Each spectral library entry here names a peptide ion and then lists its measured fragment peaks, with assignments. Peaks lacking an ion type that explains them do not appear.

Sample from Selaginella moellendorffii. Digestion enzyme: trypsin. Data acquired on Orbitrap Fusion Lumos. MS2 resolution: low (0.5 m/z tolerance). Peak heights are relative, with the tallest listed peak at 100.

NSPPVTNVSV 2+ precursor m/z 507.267
BEGIN PEAKS
205.15 = 9% (y_2)
418.37 = 19% (y_4)
495.44 = 39% (b_5)
498.62 = 100% (precursor-18^2)
519.36 = 14% (y_5)
596.48 = 26% (b_6)
710.55 = 16% (b_7)
711.46 = 9% (b_7 isotope)
809.57 = 37% (b_8)
810.61 = 21% (b_8 isotope)
812.66 = 39% (y_8)
896.62 = 23% (b_9)
END PEAKS
Conf.: 0.98

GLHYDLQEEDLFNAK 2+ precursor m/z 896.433
BEGIN PEAKS
811.81 = 100% (y_13^2)
836.37 = 22% (y_7)
887.28 = 37% (precursor-18^2)
965.54 = 26% (y_8)
END PEAKS
Conf.: 0.99

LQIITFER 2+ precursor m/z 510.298
BEGIN PEAKS
225.18 = 5% (b_2-17)
242.21 = 27% (b_2)
355.29 = 17% (b_3)
445.03 = 9% (y_7-18^2)
451.42 = 8% (y_3)
468.41 = 9% (b_4)
501.24 = 24% (precursor-18^2)
551.44 = 4% (b_5-18)
552.45 = 23% (y_4)
553.50 = 4% (y_4 isotope)
569.59 = 5% (b_5)
665.52 = 52% (y_5)
666.55 = 12% (y_5 isotope)
778.64 = 100% (y_6)
779.58 = 37% (y_6 isotope)
END PEAKS
Conf.: 0.99